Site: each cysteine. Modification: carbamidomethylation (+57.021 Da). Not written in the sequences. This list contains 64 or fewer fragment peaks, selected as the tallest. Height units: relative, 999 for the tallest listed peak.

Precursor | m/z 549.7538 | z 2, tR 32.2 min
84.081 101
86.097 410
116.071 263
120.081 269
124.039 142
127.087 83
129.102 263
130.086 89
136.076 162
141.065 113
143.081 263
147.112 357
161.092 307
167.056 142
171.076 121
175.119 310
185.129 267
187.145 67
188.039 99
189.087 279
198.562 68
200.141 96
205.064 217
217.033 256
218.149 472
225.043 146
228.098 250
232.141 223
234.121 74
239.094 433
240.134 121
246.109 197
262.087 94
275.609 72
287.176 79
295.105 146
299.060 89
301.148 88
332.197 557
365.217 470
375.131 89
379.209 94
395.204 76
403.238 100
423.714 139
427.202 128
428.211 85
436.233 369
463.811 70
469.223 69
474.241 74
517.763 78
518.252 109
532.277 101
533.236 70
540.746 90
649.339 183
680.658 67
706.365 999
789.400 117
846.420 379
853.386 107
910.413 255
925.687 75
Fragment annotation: y1 175.119 | y2 232.141 | y3 379.209 | y4 436.233 | y6 649.339 | y7 706.365 | y8 853.386 | y8++ 427.202 | y9 910.413 | b2 189.087 | b3 246.109 | y8-CH4SO 789.400 | y8-CH4SO++ 395.204 | y9-CH4SO 846.420 | b2-H2O 171.076 | b3-H2O 228.098 | b4-H2O 375.131 | a2 161.092 | p-H2O++ 540.746 | GM[+15.9949]G internal 262.087 | imm(F) 120.081
Possible peptides:
1. STGM[+15.9949]GVNGFGR	secure
Share of listed intensity explained: 41%
Bonds covered: 8 of 10
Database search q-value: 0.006
Protein match: Glyceraldehyde 3-phosphate dehydrogenase NAD(P) binding domain-containing protein (CAUS1442_LOCUS11046, A0A7R9WYB6)
Protein's organism: Craspedostauros australis

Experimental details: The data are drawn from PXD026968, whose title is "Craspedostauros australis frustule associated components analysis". The sample originates from Craspedostauros australis. Enzymatic digestion was performed using trypsin. Mass spectrometer: Q Exactive HF.